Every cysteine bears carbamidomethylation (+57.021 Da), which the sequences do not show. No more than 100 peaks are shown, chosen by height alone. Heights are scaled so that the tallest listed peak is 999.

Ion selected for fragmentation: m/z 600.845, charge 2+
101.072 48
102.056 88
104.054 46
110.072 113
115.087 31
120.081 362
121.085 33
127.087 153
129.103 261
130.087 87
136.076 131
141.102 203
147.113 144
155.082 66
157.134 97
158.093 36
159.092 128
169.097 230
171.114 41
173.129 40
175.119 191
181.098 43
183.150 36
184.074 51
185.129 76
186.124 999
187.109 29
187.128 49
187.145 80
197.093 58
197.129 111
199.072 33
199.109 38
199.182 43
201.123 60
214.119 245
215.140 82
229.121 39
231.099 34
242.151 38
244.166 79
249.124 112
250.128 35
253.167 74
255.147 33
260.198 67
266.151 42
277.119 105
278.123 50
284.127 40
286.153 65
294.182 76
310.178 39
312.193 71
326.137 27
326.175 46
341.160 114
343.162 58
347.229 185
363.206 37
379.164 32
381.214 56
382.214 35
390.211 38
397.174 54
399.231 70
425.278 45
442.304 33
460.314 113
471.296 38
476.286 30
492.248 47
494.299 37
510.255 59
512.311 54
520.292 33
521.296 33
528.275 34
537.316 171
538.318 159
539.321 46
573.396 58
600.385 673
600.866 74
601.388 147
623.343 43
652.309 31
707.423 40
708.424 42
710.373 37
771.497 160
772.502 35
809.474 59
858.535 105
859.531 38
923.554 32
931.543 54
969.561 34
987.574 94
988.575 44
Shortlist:
* NVESPTLLSLK (secure, 99%)
Modified residues: none
Share of listed intensity explained: 36%
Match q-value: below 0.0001
Assignments:
ion	m/z
a2	186.124
y1-H2O	129.103
b2	214.119
y3	347.229
y7	771.497
y1	147.113
y4	460.314
y8	858.535
y9	987.574
Imm-E	102.056
y1-NH3	130.087
int PTL-H2O	294.182
int PTL	312.193
y2	260.198
b3	343.162
b2-NH3	197.093
y5	573.396
int PTLLS	512.311
a2 M+1	187.128
int PTLL	425.278
y9 M+1	988.575
y8 M+1	859.531
y7 M+1	772.502
y9-H2O	969.561
y4-H2O	442.304
b3-NH3	326.137

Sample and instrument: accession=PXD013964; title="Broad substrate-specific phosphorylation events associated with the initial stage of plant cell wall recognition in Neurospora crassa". Organism(s): Neurospora crassa. Conditions of this sample: strain: FGSC 2489; genotype: wild type; medium: Vogel's salts, pre-grown on 2% sucrose; treatment: D-galacturonic acid + L-rhamnose; dose: 1 mM each; time: 2 minute. The proteins were cleaved with trypsin. Instrument for these spectra: Q Exactive.